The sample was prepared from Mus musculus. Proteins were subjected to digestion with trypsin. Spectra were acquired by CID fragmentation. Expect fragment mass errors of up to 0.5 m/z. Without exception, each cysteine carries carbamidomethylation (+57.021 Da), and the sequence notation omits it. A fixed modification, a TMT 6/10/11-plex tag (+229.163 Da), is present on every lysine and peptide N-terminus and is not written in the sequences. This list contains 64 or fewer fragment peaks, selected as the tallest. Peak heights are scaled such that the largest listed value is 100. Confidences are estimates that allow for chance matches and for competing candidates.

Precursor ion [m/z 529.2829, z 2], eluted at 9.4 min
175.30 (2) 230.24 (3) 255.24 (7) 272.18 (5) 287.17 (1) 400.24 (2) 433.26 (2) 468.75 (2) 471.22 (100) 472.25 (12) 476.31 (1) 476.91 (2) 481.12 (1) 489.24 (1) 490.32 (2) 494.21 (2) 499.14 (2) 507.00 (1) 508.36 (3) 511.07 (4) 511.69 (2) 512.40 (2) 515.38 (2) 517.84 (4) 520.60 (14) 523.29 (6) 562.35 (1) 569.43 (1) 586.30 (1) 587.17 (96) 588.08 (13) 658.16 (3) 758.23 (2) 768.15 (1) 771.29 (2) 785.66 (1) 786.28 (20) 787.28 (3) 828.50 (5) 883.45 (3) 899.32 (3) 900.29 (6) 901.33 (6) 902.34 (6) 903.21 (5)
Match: GGQDAQPR
Confidence: near certain
Other candidates: none in contention
Mods: only the fixed ones | Chemical formula: C40[13C]4H73N14[15N]O15 | Theoretical neutral mass: 1056.5515 Da | Mass error: -0.2 ppm | Matched intensity: 69% | Cleavages seen: 4 of 7 | Protein: E3 ubiquitin-protein ligase makorin-3 (Mkrn3, Q60764) | Order not fixed by the main ion series: G1-D4
Labelled peaks: [(255.24, "y2-NH3"), (272.18, "y2"), (471.22, "y4"), (587.17, "b4"), (588.08, "b4 iso1"), (658.16, "b5"), (786.28, "b6"), (787.28, "b6 iso1"), (883.45, "b7")]